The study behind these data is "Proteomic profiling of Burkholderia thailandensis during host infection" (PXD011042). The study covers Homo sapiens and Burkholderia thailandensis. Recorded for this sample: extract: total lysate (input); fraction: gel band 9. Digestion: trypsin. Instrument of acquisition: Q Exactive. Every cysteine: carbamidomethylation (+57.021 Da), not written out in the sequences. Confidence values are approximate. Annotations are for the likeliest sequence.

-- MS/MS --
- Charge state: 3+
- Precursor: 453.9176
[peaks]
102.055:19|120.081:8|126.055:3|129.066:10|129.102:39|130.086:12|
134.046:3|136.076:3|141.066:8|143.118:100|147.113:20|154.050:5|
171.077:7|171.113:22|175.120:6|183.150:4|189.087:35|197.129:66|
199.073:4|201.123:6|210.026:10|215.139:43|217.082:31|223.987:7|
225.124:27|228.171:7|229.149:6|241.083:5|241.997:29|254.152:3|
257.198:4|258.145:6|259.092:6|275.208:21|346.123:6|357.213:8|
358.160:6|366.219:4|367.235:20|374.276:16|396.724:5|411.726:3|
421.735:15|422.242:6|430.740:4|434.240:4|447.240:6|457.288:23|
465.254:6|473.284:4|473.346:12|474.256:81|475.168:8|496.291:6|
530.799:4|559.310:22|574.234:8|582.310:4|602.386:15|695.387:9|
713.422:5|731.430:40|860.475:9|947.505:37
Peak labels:
- 102.055: a1
- 129.102: y1-H2O
- 130.086: y1-NH3
- 143.118: int LG-CO
- 147.113: y1
- 171.113: int LG
- 189.087: int SE-CO
- 199.073: int SE-H2O
- 201.123: int IS
- 215.139: a2
- 217.082: int SE
- 225.124: b2-H2O
- 228.171: int VK
- 241.083: int EE-H2O
- 257.198: y2-H2O
- 258.145: int GIS
- 259.092: int EE
- 275.208: y2
- 346.123: int SEE
- 357.213: y6-H2O^2
- 358.160: int EEV
- 366.219: y6^2
- 374.276: y3
- 421.735: y7-H2O^2
- 430.740: y7^2
- 465.254: y8-H2O^2
- 473.346: y4
- 474.256: y8^2
- 475.168: int SEEE
- 530.799: y9^2
- 559.310: y10^2
- 602.386: y5
- 713.422: y6-H2O
- 731.430: y6
- 860.475: y7
- 947.505: y8
Best match: ELGISEEEVVKK
Certainty: 99%
Error: +1.2 ppm; Share of listed intensity explained: 72%; Backbone bonds with an ion: 10 of 11; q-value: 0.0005; Neutral mass: 1358.731 Da; Order not fixed by the main ion series: E1-L2